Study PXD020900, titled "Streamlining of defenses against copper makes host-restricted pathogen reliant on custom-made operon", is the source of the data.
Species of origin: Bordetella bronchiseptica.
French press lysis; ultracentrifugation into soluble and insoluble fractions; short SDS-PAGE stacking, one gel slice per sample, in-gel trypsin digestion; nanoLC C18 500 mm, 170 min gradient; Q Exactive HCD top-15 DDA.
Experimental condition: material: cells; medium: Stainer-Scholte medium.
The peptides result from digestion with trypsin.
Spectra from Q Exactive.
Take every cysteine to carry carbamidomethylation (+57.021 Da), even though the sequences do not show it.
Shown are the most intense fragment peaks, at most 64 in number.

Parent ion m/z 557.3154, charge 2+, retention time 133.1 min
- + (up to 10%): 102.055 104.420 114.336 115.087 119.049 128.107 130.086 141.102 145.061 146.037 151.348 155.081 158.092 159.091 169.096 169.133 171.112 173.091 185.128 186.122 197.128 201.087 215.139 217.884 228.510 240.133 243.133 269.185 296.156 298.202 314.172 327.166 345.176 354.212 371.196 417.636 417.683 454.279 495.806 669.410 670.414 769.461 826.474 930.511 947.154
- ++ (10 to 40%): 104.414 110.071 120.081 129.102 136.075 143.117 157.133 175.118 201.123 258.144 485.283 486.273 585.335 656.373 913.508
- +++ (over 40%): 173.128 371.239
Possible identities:
- SLSGLAVDPVR (99%)
PTMs: none
Chemical formula: C48H84N14O16
From protein: Cbb3-type cytochrome c oxidase subunit (ccoP, A0ABR4R8R0)
Protein's organism: Bordetella bronchiseptica
Neutral mass: 1112.616 Da
Order taken from the database: S1-L2, P9-V10
Peak labels:
m/z 143.117: GL-CO internal
m/z 145.061: SG internal
m/z 157.133: LA-CO internal
m/z 158.092: y1-NH3+
m/z 169.133: PV-CO internal
m/z 171.112: GL internal
m/z 173.128: a2+
m/z 175.118: y1+
m/z 185.128: LA internal
m/z 197.128: PV internal
m/z 201.123: b2+
m/z 240.133: LSG-H2O internal
m/z 258.144: LSG internal
m/z 327.166: b4-H2O+
m/z 345.176: b4+
m/z 354.212: y3-NH3+
m/z 371.239: y3+
m/z 486.273: y4+
m/z 585.335: y5+
m/z 656.373: y6+
m/z 769.461: y7+
m/z 826.474: y8+
m/z 913.508: y9+